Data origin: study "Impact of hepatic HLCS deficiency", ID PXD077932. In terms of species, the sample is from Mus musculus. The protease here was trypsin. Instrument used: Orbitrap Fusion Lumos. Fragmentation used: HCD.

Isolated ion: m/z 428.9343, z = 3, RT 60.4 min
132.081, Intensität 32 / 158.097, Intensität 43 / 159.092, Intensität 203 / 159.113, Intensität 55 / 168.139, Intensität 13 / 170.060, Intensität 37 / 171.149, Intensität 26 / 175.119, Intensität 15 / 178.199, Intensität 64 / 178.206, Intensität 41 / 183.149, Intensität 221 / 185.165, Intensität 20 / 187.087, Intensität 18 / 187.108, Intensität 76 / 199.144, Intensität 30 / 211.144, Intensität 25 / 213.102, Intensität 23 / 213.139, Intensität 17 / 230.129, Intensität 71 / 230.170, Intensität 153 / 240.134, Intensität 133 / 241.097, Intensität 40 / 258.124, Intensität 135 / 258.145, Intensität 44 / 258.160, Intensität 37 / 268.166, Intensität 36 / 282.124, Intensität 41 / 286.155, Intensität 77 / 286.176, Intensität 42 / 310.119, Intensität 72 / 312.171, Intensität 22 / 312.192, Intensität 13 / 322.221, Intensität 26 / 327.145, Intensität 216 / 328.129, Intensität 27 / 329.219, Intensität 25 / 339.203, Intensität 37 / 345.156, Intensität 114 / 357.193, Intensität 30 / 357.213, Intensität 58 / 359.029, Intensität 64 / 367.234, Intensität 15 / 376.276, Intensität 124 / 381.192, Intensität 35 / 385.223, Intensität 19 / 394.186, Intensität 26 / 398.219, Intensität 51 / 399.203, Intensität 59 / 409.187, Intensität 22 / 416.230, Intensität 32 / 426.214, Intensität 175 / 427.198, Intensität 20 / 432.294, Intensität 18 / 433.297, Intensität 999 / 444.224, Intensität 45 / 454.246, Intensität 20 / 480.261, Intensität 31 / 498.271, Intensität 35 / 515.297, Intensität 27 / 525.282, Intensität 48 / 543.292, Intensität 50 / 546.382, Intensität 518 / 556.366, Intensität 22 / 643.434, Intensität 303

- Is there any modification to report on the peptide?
  Yes, namely a TMT 6/10/11-plex tag on K10.

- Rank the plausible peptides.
  1. WASVVVPLGK(+229.16) (near certain)

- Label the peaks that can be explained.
  159.092 = immonium W | 159.113 = int. SV-CO | 171.149 = int. VV-CO | 183.149 = int. PL-CO | 187.108 = int. SV | 199.144 = int. VV | 211.144 = int. PL | 230.129 = a2 | 230.170 = tag ion | 240.134 = int. ASV-H2O | 258.124 = b2 | 258.145 = int. ASV | 268.166 = int. PLG | 286.176 = int. SVV | 322.221 = y4²⁺ | 327.145 = b3-H2O | 345.156 = b3 | 357.213 = int. ASVV | 367.234 = int. VPLG | 376.276 = y1 | 416.230 = a4 | 426.214 = b4-H2O | 433.297 = y2 | 444.224 = b4 | 515.297 = a5 | 525.282 = b5-H2O | 543.292 = b5 | 546.382 = y3 | 643.434 = y4

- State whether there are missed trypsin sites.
  No missed sites.

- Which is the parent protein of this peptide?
  H-2 class I histocompatibility antigen, Q10 alpha chain (H2-Q10, P01898), residues 268 to 277; number of other genes with the same peptide: 26.